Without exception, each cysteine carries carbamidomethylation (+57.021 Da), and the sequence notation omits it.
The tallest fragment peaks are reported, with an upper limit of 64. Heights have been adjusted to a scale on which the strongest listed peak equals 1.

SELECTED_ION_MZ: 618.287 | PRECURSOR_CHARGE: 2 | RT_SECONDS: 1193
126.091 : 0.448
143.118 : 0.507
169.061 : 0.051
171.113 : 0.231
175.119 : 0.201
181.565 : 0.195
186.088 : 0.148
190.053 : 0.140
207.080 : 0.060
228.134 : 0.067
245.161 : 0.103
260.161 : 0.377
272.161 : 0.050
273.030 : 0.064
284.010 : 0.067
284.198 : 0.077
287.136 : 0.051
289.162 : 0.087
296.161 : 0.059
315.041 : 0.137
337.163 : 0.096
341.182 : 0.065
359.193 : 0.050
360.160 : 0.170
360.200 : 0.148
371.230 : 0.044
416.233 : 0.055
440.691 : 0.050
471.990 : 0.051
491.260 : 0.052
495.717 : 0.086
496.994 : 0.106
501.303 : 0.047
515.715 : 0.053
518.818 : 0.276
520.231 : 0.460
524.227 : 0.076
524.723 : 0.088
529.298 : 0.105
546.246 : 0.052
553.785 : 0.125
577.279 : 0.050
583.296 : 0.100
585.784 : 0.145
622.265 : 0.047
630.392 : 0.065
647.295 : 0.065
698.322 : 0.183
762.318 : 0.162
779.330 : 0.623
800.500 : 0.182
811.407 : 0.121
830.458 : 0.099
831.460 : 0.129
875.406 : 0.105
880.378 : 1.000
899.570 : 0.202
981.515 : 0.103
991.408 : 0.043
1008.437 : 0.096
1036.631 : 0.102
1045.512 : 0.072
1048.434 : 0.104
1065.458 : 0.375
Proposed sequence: GLGQTCVCANR
Estimated confidence: secure
Next best: -
Modifications: only the fixed ones
Theoretical neutral mass: 1234.5547 Da
Explained intensity: 47%
Cleavages seen: 8 of 10
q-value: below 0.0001
Protein: Succinate-semialdehyde dehydrogenase [NADP(+)] (UGA2, P38067)
Position in protein: 293-303
Taxon: Saccharomyces cerevisiae
Peak labels:
- a2+, 143.118
- b2+, 171.113
- y1+, 175.119
- int GQ, 186.088
- b3+, 228.134
- int GQT, 287.136
- y2+, 289.162
- y3+, 360.200
- y7++, 440.691
- y8-H2O++, 495.717
- y4+, 520.231
- y9-H2O++, 524.227
- y9-NH3++, 524.723
- y6+, 779.330
- y7+, 880.378
- y8-NH3+, 991.408
- y8+, 1008.437
- y9-NH3+, 1048.434
- y9+, 1065.458

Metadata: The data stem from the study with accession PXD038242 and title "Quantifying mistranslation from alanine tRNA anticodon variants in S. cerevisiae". The origin of the sample is Saccharomyces cerevisiae. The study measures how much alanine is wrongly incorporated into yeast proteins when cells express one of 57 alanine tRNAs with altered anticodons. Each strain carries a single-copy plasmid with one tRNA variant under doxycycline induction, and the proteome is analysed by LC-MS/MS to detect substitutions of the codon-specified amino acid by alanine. Recorded for this sample: material: cells; medium: medium lacking leucine and uracil. enzyme=trypsin. Peptides were fragmented with HCD and the spectra were recorded on Orbitrap Eclipse.